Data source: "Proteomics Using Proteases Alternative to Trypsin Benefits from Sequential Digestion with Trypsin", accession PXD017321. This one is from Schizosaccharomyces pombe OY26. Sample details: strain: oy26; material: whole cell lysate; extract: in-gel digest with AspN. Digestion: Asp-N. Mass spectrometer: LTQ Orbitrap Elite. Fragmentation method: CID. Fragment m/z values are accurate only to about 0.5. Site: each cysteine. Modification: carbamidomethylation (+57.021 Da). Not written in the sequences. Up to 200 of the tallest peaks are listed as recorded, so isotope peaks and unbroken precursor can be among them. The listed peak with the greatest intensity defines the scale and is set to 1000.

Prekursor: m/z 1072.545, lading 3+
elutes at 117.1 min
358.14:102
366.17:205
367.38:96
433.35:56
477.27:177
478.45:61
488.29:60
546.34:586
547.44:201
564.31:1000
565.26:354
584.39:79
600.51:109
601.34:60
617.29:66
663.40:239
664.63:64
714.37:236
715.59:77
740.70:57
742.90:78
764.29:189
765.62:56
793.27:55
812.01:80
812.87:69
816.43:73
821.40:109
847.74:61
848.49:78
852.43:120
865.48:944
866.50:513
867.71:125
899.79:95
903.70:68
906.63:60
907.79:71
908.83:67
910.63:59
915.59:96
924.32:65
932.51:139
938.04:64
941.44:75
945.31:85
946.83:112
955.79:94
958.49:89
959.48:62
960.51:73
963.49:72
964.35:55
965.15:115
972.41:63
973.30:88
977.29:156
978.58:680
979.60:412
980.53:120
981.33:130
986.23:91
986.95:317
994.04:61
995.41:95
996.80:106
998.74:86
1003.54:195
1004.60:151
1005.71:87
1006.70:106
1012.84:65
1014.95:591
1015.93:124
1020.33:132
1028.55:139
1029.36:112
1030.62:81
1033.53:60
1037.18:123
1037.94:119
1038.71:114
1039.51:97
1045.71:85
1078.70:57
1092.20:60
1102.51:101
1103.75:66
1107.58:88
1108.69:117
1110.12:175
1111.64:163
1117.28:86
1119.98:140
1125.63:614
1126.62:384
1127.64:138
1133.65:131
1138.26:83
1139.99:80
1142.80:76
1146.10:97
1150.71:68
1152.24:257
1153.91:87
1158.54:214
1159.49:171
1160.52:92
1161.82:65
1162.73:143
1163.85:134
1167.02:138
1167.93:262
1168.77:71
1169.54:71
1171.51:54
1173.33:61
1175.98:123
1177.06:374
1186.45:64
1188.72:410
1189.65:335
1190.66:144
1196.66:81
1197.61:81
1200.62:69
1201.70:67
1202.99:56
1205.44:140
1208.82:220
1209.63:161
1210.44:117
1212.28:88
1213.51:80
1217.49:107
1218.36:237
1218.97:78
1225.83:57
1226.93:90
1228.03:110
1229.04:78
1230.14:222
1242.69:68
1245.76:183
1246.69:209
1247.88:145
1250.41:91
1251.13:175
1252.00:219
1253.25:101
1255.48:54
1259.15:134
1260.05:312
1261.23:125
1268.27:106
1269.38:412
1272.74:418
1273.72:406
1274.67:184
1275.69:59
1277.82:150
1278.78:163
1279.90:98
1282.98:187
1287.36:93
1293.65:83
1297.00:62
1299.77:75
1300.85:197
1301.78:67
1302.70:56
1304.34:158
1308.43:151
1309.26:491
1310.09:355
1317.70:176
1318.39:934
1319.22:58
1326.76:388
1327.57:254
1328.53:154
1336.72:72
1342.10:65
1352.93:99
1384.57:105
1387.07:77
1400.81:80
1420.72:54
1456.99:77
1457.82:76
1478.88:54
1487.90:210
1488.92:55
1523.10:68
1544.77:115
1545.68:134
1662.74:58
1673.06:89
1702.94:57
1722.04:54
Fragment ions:
| m/z | ion |
|---|---|
| 366.17 | y3+ |
| 564.31 | y5+ |
| 663.40 | y6+ |
| 865.48 | y8+ |
| 978.58 | y9+ |
| 1125.63 | y10+ |
| 1272.74 | y11+ |
| 1400.81 | y12+ |
| 1487.90 | y13+ |
| 1544.77 | y14+ |
| 986.23 | y18++ |
| 1014.95 | y19++ |
| 1142.80 | y22++ |
| 1308.43 | y25++ |
| 488.29 | b4+ |
| 714.37 | b6+ |
| 932.51 | b8+ |
| 1003.54 | b9+ |
| 1188.72 | b11+ |
| 1326.76 | b25++ |
| 546.34 | y5-H2O+ |
| 547.44 | y5-H2O+ M+1 |
| 565.26 | y5+ M+1 |
| 866.50 | y8+ M+1 |
| 979.60 | y9+ M+1 |
| 1004.60 | b9+ M+1 |
| 1126.62 | y10+ M+1 |
| 1189.65 | b11+ M+1 |
| 1273.72 | y11+ M+1 |
| 1488.92 | y13+ M+1 |
| 1545.68 | y14+ M+1 |
Hits:
* DKPFLLSMANAGPNTNGSQFFITTVPTPHL | 0.99
PTMs: none
Molecular formula: C146H223N37O43S
Share of listed intensity explained: 34%
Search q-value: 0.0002
From protein: 40 kDa peptidyl-prolyl cis-trans isomerase (wis2, Q11004)
Protein positions: 96-125
Neutral mass: 3214.613 Da
Order not fixed by the main ion series: D1-F4, S7-M8, N10-A11, P13-N16, P26-T27, P28-L30